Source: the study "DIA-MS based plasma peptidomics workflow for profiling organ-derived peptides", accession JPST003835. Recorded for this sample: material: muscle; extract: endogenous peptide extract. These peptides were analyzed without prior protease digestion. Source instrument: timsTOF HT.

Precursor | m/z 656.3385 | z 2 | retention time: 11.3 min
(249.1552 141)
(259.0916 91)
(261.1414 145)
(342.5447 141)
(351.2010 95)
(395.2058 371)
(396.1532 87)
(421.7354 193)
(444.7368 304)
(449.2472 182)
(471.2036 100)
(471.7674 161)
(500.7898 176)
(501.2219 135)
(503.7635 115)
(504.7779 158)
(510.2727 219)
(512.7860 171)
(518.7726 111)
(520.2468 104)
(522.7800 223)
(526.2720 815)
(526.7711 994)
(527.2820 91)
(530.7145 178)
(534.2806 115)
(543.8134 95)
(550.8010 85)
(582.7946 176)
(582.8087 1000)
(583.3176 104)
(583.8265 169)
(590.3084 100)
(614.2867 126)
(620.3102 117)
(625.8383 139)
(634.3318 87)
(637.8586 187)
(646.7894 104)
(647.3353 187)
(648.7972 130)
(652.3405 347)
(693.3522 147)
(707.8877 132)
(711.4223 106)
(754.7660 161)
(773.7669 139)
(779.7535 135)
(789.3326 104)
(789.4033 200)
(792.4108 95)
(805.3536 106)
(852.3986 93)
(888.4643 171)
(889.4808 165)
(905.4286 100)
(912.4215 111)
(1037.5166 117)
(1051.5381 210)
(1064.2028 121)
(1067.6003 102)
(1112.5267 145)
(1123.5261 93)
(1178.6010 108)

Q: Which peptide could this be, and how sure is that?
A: KALSDHHVYLE, 0.99

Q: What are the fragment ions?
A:
261.1414 → y2
395.2058 → b7++
444.7368 → b8++
526.2720 → b9++
526.7711 → b9++ isotope
582.8087 → b10++
634.3318 → b6-H2O
647.3353 → parent-H2O++
652.3405 → b6
789.4033 → b7
888.4643 → b8
912.4215 → y7
1051.5381 → b9
1112.5267 → y9

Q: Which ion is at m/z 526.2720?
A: Assignment for m/z 526.2720: b9++, i.e. the first 9 residues (KALSDHHVY), charge 2+.

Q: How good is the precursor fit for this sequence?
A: By calculation the m/z is 656.3382, which means an error of +0.4 ppm.